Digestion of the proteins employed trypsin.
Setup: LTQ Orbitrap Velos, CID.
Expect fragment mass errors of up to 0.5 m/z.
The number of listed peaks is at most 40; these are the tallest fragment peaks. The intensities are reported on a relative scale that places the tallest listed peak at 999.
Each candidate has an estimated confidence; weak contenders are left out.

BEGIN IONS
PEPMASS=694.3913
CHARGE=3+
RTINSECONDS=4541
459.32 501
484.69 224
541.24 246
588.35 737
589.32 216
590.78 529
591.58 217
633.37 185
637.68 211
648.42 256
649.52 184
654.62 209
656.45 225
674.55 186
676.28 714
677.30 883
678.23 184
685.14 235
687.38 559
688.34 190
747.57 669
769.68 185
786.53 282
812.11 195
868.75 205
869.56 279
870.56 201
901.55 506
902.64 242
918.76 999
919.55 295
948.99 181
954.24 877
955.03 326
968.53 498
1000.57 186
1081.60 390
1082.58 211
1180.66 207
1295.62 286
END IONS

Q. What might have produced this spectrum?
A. IAESGLAQVVLVDVVENVAR
Reliability: 99%
Could also be: none in contention

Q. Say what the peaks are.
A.
mz,ion
459.32,y4+
484.69,b10++
541.24,b11++
588.35,y5+
589.32,y5+ isotope
590.78,b12++
648.42,b13++
656.45,y12++
687.38,y6+
688.34,y6+ isotope
747.57,b15++
786.53,y7+
812.11,b16++
869.56,b9+
870.56,b9+ isotope
901.55,y8+
902.64,y8+ isotope
918.76,b18++
948.99,y18++
954.24,b19++
968.53,b10+
1000.57,y9+
1081.60,b11+
1082.58,b11+ isotope
1180.66,b12+
1295.62,b13+

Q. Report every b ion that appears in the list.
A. b9, b10, b11, b12, b13, b15, b16, b18 and b19.